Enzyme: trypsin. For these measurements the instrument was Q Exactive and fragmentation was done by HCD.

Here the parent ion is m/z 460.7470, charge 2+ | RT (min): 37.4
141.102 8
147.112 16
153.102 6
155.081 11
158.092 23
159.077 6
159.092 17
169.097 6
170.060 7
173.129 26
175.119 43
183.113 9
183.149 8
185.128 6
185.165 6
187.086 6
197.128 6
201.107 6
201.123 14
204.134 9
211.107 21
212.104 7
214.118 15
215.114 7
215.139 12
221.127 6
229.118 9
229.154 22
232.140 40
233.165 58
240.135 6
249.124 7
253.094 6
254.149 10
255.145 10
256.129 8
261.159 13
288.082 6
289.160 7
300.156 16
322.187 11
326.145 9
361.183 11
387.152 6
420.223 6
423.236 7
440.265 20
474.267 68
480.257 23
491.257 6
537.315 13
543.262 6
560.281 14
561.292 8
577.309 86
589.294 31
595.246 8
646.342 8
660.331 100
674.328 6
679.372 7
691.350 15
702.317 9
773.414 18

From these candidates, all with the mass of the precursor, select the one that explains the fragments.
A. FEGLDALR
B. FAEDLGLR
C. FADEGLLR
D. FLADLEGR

Answer D: FLADLEGR. Ion matches (b and y): 3 for A, 2 for B, 2 for C and 8 for D.

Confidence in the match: 99%
Peaks accounted for: {"y6": 660.331, "y4": 474.267, "a2": 233.165, "y1": 175.119, "y2": 232.140, "y5": 589.294, "y1-NH3": 158.092, "y7": 773.414, "internal LAD": 300.156, "internal DL-CO": 201.123, "b2": 261.159, "y3": 361.183, "internal DL": 229.118, "y2-NH3": 215.114, "internal LA": 185.128}